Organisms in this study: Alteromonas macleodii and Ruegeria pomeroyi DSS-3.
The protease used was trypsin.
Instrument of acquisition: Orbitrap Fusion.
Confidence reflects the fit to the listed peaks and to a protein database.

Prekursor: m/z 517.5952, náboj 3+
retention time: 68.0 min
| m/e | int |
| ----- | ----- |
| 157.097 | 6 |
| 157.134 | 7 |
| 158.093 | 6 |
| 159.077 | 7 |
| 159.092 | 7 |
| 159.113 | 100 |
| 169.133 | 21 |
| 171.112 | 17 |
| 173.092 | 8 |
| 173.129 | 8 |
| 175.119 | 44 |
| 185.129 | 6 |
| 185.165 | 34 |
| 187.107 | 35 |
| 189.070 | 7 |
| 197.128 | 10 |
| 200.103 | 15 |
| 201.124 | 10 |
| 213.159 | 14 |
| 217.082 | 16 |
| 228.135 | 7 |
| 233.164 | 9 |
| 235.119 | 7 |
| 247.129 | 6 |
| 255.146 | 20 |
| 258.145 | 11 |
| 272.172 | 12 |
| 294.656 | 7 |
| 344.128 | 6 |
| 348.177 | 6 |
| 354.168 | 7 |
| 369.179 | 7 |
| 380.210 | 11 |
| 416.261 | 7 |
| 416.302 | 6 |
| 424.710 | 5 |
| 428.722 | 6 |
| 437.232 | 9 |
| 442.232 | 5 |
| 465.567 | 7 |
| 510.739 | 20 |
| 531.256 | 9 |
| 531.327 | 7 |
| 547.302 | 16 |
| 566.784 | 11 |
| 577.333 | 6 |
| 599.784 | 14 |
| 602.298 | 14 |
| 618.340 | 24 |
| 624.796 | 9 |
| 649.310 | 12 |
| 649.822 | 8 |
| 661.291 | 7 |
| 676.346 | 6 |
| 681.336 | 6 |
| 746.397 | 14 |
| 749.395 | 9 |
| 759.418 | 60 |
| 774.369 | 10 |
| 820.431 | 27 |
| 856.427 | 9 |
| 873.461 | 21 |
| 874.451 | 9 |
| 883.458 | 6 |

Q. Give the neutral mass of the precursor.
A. Evaluating 3 × (m/z − 1.00728) gives 1549.764 Da.

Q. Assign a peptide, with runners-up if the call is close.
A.
1. GVPVDAEHQAMGAIR (99%)

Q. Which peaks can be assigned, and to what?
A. 175.12 -> y(1) | 416.26 -> y(4) | 547.30 -> y(5) | 618.34 -> y(6) | 746.40 -> y(7) | 883.46 -> y(8) | 442.23 -> y(8)²⁺ | 599.78 -> y(11)²⁺ | 465.57 -> y(13)³⁺ | 157.10 -> b(2) | 158.09 -> y(1)-NH3